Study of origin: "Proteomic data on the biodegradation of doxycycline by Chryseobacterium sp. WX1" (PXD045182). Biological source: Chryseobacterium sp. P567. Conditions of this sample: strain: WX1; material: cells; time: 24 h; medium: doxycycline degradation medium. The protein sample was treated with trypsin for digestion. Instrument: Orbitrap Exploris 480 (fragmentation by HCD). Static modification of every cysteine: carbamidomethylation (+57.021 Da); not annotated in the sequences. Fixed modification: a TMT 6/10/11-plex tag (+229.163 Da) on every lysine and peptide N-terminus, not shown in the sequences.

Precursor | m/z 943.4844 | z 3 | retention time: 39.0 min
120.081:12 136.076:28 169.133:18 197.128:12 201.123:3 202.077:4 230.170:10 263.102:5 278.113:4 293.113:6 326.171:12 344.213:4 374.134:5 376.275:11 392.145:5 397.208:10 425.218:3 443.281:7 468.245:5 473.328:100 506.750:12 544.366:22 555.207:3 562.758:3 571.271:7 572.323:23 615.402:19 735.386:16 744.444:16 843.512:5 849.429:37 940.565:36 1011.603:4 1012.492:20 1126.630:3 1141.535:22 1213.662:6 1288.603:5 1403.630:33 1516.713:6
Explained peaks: 473.33 [y2]; 849.43 [b5]; 940.57 [y7]; 1403.63 [b9]; 136.08 [Imm-Y]; 572.32 [b3]; 1141.54 [b7]; 544.37 [y3]; 1012.49 [b6]; 615.40 [y4]; 169.13 [int. PV-CO]; 735.39 [b4]; 744.44 [y5]; 120.08 [Imm-F]; 326.17 [int. PVE]; 197.13 [int. PV]; 376.28 [y1]; 397.21 [int. APVE]; 230.17 [tag ion]; 443.28 [b2]; 1516.71 [b10]; 293.11 [int. EY]; 1213.66 [y10]; 392.15 [int. EFD]; 468.25 [int. PVEAA]; 263.10 [int. FD]; 1288.60 [b8]; 843.51 [y6]; 374.13 [int. EFD-H2O]; 1011.60 [y8]; 344.21 [b1]; 278.11 [int. YN]; 555.21 [int. YEFD]; 1126.63 [y9]
Peptide call: NVEYNYEFDIVSDAPVEAAPK
Confidence in the match: 0.99
Other possibilities: n/a
Elemental formula: C123[13C]8H196N26[15N]2O41
Calculated monoisotopic mass: 2827.4322 Da
Intensity explained: 94%
Precursor neutral mass: 2827.431 Da